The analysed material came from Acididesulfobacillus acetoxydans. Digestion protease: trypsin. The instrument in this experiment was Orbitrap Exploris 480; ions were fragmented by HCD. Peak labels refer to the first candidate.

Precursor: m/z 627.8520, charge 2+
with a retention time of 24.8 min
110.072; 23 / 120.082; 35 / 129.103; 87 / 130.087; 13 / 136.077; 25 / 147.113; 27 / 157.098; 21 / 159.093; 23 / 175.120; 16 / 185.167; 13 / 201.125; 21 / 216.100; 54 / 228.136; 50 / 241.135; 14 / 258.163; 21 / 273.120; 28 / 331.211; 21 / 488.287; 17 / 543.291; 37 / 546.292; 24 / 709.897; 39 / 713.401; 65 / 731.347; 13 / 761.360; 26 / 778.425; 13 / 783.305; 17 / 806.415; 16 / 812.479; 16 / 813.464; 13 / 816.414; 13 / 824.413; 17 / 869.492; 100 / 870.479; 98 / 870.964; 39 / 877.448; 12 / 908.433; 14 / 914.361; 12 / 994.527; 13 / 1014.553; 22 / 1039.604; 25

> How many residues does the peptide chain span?
It has 13 residues.

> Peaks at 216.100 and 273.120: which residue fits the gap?
Gap of 57.020 observed, consistent with residue mass 57.021 for glycine (G).

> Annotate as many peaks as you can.
175.120 = y1, 331.211 = y3, 543.291 = y5, 713.401 = y7, 812.479 = y8, 869.492 = y9, 1039.604 = y11, 216.100 = b2, 273.120 = b3, 228.136 = internal GIG

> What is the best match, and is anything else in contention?
NTGIGVGLPDVGR (90%)